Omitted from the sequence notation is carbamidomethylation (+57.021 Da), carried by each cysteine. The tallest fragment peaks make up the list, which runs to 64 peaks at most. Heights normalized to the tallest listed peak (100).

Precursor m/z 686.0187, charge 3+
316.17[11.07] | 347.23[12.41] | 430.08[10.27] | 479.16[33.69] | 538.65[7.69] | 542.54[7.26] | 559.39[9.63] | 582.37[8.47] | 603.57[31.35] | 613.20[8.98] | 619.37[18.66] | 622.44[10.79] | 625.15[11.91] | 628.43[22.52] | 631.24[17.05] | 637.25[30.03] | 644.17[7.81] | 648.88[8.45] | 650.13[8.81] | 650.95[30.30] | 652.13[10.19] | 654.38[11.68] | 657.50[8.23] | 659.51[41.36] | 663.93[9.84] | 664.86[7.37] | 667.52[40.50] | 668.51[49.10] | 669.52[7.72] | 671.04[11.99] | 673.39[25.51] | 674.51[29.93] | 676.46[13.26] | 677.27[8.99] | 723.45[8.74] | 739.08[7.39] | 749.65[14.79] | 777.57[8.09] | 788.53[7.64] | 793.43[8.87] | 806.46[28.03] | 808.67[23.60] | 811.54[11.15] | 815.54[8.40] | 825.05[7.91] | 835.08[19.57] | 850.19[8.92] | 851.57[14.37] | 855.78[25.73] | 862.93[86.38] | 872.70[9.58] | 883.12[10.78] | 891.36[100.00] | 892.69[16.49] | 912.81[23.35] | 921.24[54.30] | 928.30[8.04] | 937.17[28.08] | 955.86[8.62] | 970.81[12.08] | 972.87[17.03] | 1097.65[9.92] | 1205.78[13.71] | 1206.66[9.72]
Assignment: no peptide assigned
Precursor neutral mass: 2055.034 Da

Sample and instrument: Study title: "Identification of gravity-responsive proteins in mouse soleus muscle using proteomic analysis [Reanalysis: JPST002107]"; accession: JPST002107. The analysed material came from Mus musculus. Enzyme used for proteolysis: trypsin. Instrument = LTQ Orbitrap Elite; fragmentation = CID. MS2 resolution: low (0.5 m/z tolerance).